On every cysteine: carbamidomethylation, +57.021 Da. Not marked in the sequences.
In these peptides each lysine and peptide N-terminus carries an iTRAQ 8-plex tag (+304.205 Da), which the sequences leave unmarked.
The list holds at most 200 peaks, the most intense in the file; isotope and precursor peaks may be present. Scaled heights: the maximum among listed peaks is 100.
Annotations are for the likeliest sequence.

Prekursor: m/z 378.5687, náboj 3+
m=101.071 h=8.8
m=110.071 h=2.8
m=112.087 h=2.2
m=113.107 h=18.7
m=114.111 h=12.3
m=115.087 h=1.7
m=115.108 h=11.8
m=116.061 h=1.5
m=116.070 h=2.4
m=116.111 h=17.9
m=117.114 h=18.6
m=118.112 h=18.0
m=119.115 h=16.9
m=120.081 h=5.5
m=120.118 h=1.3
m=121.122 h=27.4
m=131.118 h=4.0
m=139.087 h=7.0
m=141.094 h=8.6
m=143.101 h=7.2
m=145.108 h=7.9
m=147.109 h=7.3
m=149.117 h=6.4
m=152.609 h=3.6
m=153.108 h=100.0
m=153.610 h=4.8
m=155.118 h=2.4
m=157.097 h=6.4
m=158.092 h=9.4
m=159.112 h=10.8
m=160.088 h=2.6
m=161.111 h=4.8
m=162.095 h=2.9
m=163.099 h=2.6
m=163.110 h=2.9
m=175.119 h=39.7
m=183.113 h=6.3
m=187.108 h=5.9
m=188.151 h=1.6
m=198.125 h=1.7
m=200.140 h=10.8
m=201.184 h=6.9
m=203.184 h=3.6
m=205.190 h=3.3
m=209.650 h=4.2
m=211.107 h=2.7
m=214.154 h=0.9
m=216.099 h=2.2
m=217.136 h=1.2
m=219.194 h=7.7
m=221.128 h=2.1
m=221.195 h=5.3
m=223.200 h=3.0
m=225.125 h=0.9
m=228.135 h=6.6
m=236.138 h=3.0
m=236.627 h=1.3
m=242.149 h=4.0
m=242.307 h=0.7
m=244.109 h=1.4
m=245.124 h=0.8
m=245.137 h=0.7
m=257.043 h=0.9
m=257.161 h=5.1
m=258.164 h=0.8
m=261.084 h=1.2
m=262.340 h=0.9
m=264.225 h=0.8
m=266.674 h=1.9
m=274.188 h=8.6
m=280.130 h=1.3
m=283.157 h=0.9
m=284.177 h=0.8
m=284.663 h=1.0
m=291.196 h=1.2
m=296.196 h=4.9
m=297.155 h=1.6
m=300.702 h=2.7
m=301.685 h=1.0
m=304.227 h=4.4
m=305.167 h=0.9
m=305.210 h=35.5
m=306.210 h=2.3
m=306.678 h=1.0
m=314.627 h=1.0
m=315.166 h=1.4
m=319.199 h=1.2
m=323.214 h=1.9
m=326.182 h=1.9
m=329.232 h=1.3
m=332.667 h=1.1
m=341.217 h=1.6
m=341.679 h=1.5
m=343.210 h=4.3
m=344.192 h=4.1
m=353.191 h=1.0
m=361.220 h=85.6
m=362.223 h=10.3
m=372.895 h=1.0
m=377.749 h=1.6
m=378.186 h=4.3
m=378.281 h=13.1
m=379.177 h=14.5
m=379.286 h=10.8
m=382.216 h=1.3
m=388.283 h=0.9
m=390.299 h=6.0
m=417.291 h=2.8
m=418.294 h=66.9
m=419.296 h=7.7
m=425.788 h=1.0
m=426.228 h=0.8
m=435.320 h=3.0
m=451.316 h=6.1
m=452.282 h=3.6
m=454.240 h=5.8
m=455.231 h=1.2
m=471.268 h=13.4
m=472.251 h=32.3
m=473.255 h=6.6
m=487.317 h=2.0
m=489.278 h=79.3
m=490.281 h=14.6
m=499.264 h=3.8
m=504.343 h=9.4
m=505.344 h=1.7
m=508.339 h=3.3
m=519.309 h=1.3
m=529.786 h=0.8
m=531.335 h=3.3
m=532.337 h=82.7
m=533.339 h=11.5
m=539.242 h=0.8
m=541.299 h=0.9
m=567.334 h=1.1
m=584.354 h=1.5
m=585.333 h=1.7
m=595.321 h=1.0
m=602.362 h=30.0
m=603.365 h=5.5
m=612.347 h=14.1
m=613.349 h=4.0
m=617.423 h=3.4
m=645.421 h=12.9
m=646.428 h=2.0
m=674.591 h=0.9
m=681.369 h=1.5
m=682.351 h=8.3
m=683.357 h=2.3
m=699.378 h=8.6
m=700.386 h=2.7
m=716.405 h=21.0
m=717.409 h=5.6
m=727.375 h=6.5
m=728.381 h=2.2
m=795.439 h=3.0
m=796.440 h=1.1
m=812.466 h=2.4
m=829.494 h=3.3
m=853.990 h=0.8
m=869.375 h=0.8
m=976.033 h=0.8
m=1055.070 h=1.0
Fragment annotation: 175.119 = y1 +R | 274.188 = y2 +V | 361.220 = y3 +S | 489.278 = y4 +Q | 602.362 = y5 +L | 301.685 = y5^2 | 716.405 = y6 +N | 418.294 = b1 +L | 532.337 = b2 +N | 645.421 = b3 +L | 158.092 = y1-17 | 257.161 = y2-17 | 343.210 = y3-18 | 344.192 = y3-17 | 471.268 = y4-18 | 472.251 = y4-17 | 236.138 = y4-18^2 | 236.627 = y4-17^2 | 584.354 = y5-18 | 585.333 = y5-17 | 699.378 = y6-17 | 390.299 = a1 | 504.343 = a2 | 617.423 = a3 | 372.895 = precursor-17^3 | 159.112 = internal-SV-28 | 187.108 = internal-SV | 200.140 = internal-NL-28 | 214.154 = internal-LQ-28 | 216.099 = internal-QS | 228.135 = internal-NL | 242.149 = internal-LQ | 297.155 = internal-QSV-18 | 315.166 = internal-QSV | 101.071 = imm Q | 112.087 = imm R-17 | 305.210 = cleaved tag | 113.107 = tag reporter | 114.111 = tag reporter | 115.108 = tag reporter | 116.111 = tag reporter | 117.114 = tag reporter | 118.112 = tag reporter | 119.115 = tag reporter | 120.118 = tag reporter | 121.122 = tag reporter | 258.164 = y2-17 13C | 306.210 = cleaved tag 13C | 362.223 = y3 13C | 419.296 = b1 13C | 473.255 = y4-17 13C | 490.281 = y4 13C | 505.344 = a2 13C | 533.339 = b2 13C | 603.365 = y5 13C | 646.428 = b3 13C | 700.386 = y6-17 13C | 717.409 = y6 13C
Sequence: LNLQSVR (99%)
Modified residues: only the fixed ones
Chemical formula: C42[13C]7H88N15[15N]O14
Calculated monoisotopic mass: 1132.6871 Da
Mass error: -2.5 ppm
Intensity explained: 66%
Backbone bonds with an ion: 6 of 6
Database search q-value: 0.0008
Residues the ladder does not order: none

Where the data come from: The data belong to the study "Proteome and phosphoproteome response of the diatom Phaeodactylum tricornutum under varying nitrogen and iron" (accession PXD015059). This sample is of Phaeodactylum tricornutum origin. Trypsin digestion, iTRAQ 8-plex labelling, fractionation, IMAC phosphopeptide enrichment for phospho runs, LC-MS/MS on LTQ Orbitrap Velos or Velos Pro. Conditions of this sample: material: cells. The protein sample was treated with trypsin for digestion. The instrument used was LTQ Orbitrap Velos.